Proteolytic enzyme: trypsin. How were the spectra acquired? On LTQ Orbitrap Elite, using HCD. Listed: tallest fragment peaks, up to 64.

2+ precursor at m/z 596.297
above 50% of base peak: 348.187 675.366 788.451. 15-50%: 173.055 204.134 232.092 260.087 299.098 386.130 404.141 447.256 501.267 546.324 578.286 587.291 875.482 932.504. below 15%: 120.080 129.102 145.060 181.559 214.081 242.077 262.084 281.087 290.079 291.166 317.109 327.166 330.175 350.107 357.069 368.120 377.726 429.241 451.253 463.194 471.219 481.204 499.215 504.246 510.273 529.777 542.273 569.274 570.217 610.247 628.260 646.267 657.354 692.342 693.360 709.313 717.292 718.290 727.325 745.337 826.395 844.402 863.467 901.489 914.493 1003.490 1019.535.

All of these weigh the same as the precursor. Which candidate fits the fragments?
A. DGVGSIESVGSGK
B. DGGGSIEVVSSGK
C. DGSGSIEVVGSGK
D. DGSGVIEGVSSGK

C, namely DGSGSIEVVGSGK. Matched b and y ions per candidate: 9 for A, 5 for B, 18 for C and 9 for D.

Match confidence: 99%
Peak identities: 204.134 y2 | 291.166 y3 | 348.187 y4 | 447.256 y5 | 546.324 y6 | 675.366 y7 | 788.451 y8 | 875.482 y9 | 932.504 y10 | 1019.535 y11 | 510.273 y11++ | 173.055 b2 | 260.087 b3 | 317.109 b4 | 404.141 b5 | 646.267 b7 | 745.337 b8 | 844.402 b9 | 129.102 y1-H2O | 330.175 y4-H2O | 429.241 y5-H2O | 657.354 y7-H2O | 914.493 y10-H2O | 501.267 y11-H2O++ | 529.777 y12-H2O++ | 242.077 b3-H2O | 299.098 b4-H2O | 386.130 b5-H2O | 499.215 b6-H2O | 628.260 b7-H2O | 727.325 b8-H2O | 826.395 b9-H2O | 145.060 a2 | 232.092 a3 | 587.291 p-H2O++